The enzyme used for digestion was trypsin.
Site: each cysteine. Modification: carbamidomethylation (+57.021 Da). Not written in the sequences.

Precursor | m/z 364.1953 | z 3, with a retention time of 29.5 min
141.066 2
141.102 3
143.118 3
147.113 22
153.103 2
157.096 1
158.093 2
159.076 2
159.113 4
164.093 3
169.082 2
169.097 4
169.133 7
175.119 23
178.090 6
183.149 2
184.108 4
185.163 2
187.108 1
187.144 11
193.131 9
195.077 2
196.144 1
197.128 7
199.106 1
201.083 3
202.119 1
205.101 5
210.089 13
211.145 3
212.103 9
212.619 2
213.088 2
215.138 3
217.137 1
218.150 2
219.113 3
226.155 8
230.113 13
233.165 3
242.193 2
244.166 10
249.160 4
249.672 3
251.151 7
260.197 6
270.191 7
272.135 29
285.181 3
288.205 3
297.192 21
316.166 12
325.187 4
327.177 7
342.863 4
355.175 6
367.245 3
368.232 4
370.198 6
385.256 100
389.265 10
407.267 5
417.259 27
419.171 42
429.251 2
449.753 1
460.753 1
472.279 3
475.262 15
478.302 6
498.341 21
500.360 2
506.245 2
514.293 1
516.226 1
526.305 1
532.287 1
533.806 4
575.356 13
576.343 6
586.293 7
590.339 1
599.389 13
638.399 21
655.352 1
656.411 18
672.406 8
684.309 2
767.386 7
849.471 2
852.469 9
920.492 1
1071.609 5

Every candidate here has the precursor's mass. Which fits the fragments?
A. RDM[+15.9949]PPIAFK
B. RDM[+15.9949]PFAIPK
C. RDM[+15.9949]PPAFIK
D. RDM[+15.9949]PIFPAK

Choice C, RDM[+15.9949]PPAFIK.

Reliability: confident
Identified fragments: 147.113 y1 | 260.197 y2 | 407.267 y3 | 478.302 y4 | 575.356 y5 | 672.406 y6 | 272.135 b2 | 419.171 b3 | 210.089 b3²⁺ | 516.226 b4 | 684.309 b6 | 355.175 b3-CH4SO | 201.083 b3-H2O²⁺ | 767.386 b7-CH4SO | 342.863 prec-CH4SO³⁺ | 316.166 internal PAF | 429.251 internal PAFI | 526.305 internal PPAFI